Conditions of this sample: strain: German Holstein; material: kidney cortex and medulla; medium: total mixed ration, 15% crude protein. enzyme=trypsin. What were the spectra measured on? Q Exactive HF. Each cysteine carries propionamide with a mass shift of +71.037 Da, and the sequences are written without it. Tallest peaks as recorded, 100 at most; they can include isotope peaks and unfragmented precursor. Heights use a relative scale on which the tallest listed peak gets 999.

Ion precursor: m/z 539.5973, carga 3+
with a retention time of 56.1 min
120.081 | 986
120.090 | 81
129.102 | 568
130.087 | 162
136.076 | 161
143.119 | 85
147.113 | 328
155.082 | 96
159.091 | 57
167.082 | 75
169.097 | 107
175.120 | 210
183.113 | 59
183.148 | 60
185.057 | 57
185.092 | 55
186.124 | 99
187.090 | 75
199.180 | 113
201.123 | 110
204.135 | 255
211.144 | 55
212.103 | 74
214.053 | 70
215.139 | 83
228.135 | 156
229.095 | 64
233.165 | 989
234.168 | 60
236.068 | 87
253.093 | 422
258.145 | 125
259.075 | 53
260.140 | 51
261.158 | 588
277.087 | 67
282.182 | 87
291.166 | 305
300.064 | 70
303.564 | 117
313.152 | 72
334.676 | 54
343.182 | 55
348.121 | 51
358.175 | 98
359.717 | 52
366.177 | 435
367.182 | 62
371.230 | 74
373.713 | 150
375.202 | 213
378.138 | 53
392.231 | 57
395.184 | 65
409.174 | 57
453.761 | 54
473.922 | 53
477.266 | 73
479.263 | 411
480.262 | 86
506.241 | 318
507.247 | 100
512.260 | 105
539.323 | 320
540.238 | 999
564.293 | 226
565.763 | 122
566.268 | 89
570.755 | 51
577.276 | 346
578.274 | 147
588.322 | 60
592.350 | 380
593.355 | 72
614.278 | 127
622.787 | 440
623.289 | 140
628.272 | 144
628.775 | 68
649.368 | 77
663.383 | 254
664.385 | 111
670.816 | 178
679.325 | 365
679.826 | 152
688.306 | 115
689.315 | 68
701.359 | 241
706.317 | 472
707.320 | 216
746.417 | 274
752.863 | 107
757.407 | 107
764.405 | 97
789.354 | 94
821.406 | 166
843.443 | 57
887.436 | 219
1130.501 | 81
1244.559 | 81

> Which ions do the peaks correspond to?
147.113  y1+ +K
204.135  y2+ +G
261.158  y3+ +G
375.202  y4+ +N
506.241  y5+ +M
577.276  y6+ +A
706.317  y7+ +E
253.093  b2+ +DH
366.177  b3+ +L
479.263  b4+ +L
592.350  b5+ +L
663.383  b6+ +A
129.102  y1-H2O+
130.087  y1-NH3+
186.124  y2-H2O+
358.175  y4-NH3+
688.306  y7-H2O+
789.354  y8-CH4SO+
746.417  b7-H2O+
373.713  b7-H2O++
229.095  int(NGG)
348.121  int(M[+15.9949]EA)
367.182  b3+ M+1
480.262  b4+ M+1
507.247  y5+ M+1
578.274  y6+ M+1
593.355  b5+ M+1
664.385  b6+ M+1
689.315  y7-H2O+ M+1
707.320  y7+ M+1

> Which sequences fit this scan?
DHLLLATM[+15.9949]EAMNGGK [0.99]
Further peaks fit a co-eluting peptide: IFINNEWHSSVSGK, charge 3, m/z 539.94; its peaks: y3+ 291.166, y5+ 477.266, y7+ 701.359, y8+ 887.436, y11+ 1244.559